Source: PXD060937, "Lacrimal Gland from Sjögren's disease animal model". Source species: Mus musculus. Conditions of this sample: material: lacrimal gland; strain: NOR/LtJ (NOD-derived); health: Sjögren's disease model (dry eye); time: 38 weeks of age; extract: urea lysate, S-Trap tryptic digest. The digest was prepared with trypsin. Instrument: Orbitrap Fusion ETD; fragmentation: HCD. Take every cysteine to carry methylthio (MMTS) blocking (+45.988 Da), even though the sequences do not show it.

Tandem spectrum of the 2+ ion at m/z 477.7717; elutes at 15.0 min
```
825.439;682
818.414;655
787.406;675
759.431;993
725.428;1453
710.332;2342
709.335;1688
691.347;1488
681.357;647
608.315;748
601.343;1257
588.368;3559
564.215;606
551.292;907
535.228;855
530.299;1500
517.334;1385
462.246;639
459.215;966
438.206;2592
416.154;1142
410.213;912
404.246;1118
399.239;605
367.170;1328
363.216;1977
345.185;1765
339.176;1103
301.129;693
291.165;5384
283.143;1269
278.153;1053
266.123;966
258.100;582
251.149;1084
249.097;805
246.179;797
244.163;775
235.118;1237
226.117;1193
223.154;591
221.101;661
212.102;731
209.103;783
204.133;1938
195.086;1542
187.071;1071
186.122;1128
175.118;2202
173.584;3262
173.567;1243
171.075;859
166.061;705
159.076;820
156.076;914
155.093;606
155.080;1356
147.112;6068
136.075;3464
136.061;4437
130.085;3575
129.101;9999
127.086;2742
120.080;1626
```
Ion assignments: y1 (147.112), y2 (246.179), y4 (404.246), y5 (517.334), y6 (588.368), y7 (725.428), y7^2 (363.216), b2 (159.076), b4 (367.170), b5 (438.206), b6 (551.292), b7 (608.315), y1-18 (129.101), y1-17 (130.085), b3-18 (212.102), b8-18 (691.347), a4 (339.176), a5 (410.213)
Top candidate: ASAHAIGTVK
Probability: 0.99
Chemical formula: C41H71N13O13 | Error: -0.6 ppm | Source protein: cAMP-dependent protein kinase type II-beta regulatory subunit (Prkar2b, P31324) | Species: Mus musculus | Observed mass: 953.529 Da | Order not fixed by the main ion series: A1-S2